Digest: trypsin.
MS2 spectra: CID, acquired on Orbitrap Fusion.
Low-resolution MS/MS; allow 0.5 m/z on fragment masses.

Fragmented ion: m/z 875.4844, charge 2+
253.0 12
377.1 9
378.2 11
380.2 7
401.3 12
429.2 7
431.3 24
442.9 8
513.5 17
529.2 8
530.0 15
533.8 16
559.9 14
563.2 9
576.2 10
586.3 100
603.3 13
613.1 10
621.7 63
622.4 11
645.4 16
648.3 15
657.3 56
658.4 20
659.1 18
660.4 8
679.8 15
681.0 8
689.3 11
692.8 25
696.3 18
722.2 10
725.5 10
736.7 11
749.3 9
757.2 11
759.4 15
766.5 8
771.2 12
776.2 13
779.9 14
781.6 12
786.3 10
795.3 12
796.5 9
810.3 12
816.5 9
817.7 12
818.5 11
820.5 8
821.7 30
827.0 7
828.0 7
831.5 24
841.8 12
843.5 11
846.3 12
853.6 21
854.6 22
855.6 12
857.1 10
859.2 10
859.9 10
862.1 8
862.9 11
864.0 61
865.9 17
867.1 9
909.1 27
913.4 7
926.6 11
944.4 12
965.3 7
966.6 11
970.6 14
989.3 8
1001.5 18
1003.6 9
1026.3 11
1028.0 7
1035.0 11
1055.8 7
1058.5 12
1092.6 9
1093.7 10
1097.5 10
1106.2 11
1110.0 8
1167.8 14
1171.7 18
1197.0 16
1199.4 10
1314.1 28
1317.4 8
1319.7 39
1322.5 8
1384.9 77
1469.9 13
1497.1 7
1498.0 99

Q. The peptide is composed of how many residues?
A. Number of residues: 15.

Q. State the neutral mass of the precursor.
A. Neutral mass: 1748.954 Da; formula: (m/z − 1.00728) × 2.

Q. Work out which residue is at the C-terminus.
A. Histidine [H].

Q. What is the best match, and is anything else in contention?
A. [TMT6plex]-DLAETLEGLAAALPH, probability 0.99

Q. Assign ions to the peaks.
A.
m/z 1092.6: y11
m/z 529.2: b3
m/z 759.4: b5
m/z 1001.5: b7
m/z 1058.5: b8
m/z 1171.7: b9
m/z 1384.9: b12
m/z 1498.0: b13
m/z 854.6: b6-18
m/z 855.6: b6-18+i

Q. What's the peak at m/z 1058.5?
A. Peak m/z 1058.5 -> b8: the first 8 residues (DLAETLEG), charge 1+.

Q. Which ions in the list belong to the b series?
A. b3, b5, b7, b8, b9, b12 and b13.

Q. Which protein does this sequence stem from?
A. Nucleolar 27S pre-rRNA processing Urb2/Npa2 C-terminal domain-containing protein (PAPYR_2978, A0ABQ8USQ2), residues 942 to 956.